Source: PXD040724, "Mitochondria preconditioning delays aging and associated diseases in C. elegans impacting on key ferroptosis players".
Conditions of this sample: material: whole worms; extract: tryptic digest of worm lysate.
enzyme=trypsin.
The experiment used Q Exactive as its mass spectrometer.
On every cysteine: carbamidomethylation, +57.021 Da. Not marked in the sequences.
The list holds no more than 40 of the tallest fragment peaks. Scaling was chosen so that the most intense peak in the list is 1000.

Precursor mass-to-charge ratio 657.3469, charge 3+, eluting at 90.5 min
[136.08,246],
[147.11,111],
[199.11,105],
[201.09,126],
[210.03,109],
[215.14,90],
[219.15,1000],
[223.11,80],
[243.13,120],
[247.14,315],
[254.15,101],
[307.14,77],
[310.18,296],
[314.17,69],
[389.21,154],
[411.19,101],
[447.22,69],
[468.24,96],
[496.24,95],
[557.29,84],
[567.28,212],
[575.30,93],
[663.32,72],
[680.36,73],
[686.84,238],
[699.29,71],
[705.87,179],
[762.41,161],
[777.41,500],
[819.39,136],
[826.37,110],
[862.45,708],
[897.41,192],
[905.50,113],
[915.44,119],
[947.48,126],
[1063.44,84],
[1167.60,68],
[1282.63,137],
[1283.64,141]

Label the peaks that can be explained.
imm(Y) = 136.08; y1+ = 147.11; internal AE = 201.09; internal EI-CO = 215.14; a2+ = 219.15; internal EI = 243.13; b2+ = 247.14; y2+ = 310.18; internal AEI = 314.17; y7++ = 389.21; b4+ = 447.22; internal PLAGE = 468.24; y4+ = 496.24; y5+ = 567.28; y10-H2O++ = 575.30; y6+ = 680.36; y12++ = 705.87; y13++ = 762.41; y7+ = 777.41; y15++ = 862.45; y8+ = 905.50; y10+ = 1167.60; y11+ = 1282.63; y11+ isotope = 1283.64

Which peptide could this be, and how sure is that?
FVAEIKDFDKPLAGEYK, very high

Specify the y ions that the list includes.
y1, y2, y4, y5, y6, y7, y8, y10, y11, y12, y13 and y15.

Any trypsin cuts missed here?
1 in total, after K6.

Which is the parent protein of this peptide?
Ig-like domain-containing protein (zig-12, Q21465), residues 62 to 78.